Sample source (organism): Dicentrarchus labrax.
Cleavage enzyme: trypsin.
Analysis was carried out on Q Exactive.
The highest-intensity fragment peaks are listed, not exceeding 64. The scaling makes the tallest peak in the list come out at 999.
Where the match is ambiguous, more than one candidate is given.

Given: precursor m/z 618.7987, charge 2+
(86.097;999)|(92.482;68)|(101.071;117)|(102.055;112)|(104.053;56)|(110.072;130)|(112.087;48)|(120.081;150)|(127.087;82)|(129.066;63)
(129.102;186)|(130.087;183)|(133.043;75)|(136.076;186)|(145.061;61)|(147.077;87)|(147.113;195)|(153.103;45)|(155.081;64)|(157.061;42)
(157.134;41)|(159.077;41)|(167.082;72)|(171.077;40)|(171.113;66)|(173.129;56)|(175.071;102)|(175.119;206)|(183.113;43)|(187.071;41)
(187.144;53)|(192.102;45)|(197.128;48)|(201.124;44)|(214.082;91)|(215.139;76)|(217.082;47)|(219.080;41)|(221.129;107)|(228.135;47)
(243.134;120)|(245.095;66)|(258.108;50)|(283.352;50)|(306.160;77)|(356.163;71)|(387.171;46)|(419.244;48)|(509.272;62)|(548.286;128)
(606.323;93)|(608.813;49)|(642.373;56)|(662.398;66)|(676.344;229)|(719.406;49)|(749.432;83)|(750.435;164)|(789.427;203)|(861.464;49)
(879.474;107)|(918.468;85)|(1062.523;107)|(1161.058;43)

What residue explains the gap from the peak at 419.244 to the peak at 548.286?
A difference of 129.042 is observed; it matches glutamate (E), residue mass 129.043.

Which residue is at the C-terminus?
Arginine, written R.

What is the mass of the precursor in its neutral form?
The value is 1235.583 Da, the product of (m/z − 1.00728) and 2.

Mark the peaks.
- y1 +R, 175.119
- y2 +M, 306.160
- y3 +I, 419.244
- y4 +E, 548.286
- y5 +Q, 676.344
- y6 +L, 789.427
- y7 +E, 918.468
- y9 +GS, 1062.523
- b2 +SS, 175.071
- b2-H2O, 157.061
- b3-H2O, 214.082
- a2, 147.077
- imm(L/I), 86.097
- imm(Q), 101.071
- imm(E), 102.055
- imm(M), 104.053
- imm(R-NH3), 112.087

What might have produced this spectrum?
SSGSELQEIMR (0.99)

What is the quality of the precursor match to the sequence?
Error in ppm: +1.0 (calculated m/z 618.7981).